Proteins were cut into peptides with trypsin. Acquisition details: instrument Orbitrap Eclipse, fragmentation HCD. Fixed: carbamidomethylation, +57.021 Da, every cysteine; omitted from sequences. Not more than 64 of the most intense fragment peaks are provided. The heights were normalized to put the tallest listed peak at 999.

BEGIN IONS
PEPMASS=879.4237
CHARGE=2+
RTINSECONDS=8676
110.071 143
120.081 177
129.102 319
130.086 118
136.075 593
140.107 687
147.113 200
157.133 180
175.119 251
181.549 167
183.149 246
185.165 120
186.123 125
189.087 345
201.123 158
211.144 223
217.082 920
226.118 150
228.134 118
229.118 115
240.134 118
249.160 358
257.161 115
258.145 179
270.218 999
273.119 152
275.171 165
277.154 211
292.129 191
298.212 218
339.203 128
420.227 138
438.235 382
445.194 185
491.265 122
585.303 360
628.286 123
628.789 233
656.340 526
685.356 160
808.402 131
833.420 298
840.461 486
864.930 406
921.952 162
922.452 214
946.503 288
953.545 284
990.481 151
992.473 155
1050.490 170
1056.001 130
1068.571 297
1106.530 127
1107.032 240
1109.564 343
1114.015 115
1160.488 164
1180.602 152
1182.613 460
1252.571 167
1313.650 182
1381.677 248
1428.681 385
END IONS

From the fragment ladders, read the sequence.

A precursor at m/z 879.4237 with charge 2+ means a neutral mass of 1756.833 Da.

y-ion series, C-terminus onward, starting at 19.018 (water plus a proton):
y1 147.113: +128.095 = K
y2 275.171: +128.058 = Q
y3 438.235: +163.064 = Y
y4 585.303: +147.068 = F
y5 656.340: +71.037 = A
y? 840.461: +184.121 = a gap that fits A + L/I (order open)
y? 953.545: +113.084 = L/I
y? 1068.571: +115.026 = D
y? 1182.613: +114.042 = N
y? 1313.650: +131.037 = M
y? 1428.681: +115.031 = D
From the final y ion to the whole peptide (MH+): 329.16 = a gap, not read here

The b series goes from the N-terminus, and its starting value is a proton (1.007):
b2 217.082: +216.075 = a gap that fits D + T, or E + S (order open)
b4 445.194: +228.112 = a gap that fits D + L/I, or E + V, or M + P (order open)

Given the precursor mass, the b ion at 217.082 and the y ion at 1428.681 break bonds that are 113.08 apart: L/I

From these steps alone: <216.075>LDMNDL<184.121>AFYQK. L = Leu or Ile.

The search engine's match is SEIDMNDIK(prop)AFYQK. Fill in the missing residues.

SE weighs 216.075, for the gap of 216.075.
K(prop) weighs 184.121, for the gap of 184.121.
Total: 1756.834 Da calculated, 1756.833 Da from the precursor.

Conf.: 90%
Assigned peaks: 217.082: b2 | 136.075: immonium Y | 656.340: y5 | 840.461: y6 | 1182.613: y9 | 1428.681: y11 | 438.235: y3 | 585.303: y4 | 189.087: a2 | 129.102: y1-H2O | 1068.571: y8 | 953.545: y7 | 147.113: y1 | 445.194: b4 | 1313.650: y10 | 258.145: y2-NH3 | 120.081: immonium F | 275.171: y2 | 130.086: y1-NH3 | 257.161: y2-H2O